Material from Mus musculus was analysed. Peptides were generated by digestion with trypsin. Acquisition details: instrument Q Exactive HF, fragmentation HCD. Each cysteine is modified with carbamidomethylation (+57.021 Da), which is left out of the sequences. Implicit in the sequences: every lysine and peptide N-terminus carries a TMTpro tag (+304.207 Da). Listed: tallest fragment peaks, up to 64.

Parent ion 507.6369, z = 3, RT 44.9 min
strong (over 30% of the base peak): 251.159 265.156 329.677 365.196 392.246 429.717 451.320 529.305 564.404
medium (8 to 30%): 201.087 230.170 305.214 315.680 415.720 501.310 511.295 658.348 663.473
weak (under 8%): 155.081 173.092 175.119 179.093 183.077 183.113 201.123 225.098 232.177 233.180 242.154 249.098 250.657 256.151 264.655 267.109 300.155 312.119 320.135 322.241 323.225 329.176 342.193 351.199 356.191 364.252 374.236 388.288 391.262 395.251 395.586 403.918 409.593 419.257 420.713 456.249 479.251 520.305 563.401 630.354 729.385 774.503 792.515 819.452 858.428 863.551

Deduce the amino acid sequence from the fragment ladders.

With a charge of 3+, the precursor at m/z 507.6369 amounts to 1519.889 Da as a neutral molecule.

y series, C-terminal residue first, counted from water plus a proton (19.018):
y1 451.320: +432.302 = K(+304.21)
y2 564.404: +113.084 = L/I
y3 663.473: +99.069 = V
y4 792.515: +129.042 = E
y5 863.551: +71.036 = A
From the last y ion to the intact peptide (MH+): 657.35 = an unassigned stretch

Reading the b ions from the N-terminus, with a proton (1.007) as the start:
b1 392.246: +391.239 = S with the terminal +304.21
b2 529.305: +137.059 = H
b3 658.348: +129.043 = E
b4 729.385: +71.037 = A
b5 858.428: +129.043 = E
MH+ - H2O - last b ion: 644.46 = an unassigned stretch

Matched peptide: SHEAEVLK. Calculated mass: 1519.886 Da. The masses do not tell L from I, so that choice is not read from the ladders.

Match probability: 0.99
Ion assignments: [(451.320, "y1"), (564.404, "y2"), (663.473, "y3"), (792.515, "y4"), (863.551, "y5"), (392.246, "b1"), (529.305, "b2"), (265.156, "b2^2"), (658.348, "b3"), (329.677, "b3^2"), (729.385, "b4"), (365.196, "b4^2"), (858.428, "b5"), (429.717, "b5^2"), (479.251, "b6^2"), (774.503, "y4-18"), (511.295, "b2-18"), (256.151, "b2-18^2"), (356.191, "b4-18^2"), (420.713, "b5-18^2"), (364.252, "a1"), (501.310, "a2"), (630.354, "a3"), (173.092, "int(EA-28)"), (183.077, "int(EA-18)"), (201.087, "int(EA)"), (249.098, "int(HE-18)"), (267.109, "int(HE)"), (300.155, "int(AEV)"), (305.214, "cleaved tag")]